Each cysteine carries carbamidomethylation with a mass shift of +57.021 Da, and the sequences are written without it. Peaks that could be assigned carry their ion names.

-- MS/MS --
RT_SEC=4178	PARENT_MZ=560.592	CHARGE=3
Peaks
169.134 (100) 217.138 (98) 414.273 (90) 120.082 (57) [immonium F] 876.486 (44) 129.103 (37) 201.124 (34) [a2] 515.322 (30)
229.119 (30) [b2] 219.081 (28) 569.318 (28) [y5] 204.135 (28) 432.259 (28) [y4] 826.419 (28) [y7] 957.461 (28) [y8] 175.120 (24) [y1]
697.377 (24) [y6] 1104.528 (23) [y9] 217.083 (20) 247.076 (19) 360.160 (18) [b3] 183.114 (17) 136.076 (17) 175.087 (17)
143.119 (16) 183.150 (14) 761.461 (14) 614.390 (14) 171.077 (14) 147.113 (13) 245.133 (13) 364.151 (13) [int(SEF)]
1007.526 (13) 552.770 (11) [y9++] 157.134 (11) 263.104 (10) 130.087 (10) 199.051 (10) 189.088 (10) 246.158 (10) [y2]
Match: IDMSEFMEQHSVAR
Probability correct: 0.99
Also possible: none found
Mods: none
Chemical formula: C70H110N20O24S2
Cleavages seen: 10 of 13
Order not fixed by the main ion series: I1-D2, S4-E5, S11-V12
Likely interfering peptide: IMDFVTPIGK, charge 2, m/z 560.81; its peaks: y1 = 147.113, y2 = 204.135, b2 = 245.133, y4 = 414.273, y5 = 515.322, y6 = 614.390, y7 = 761.461, y8 = 876.486, y9 = 1007.526

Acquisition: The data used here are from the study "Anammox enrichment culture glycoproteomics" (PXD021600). Organisms in this study: Candidatus Kuenenia stuttgartensis and Candidatus Brocadia sapporoensis. Conditions of this sample: material: enrichment culture biomass. Protease used: trypsin. Instrument and fragmentation method: Q Exactive, HCD.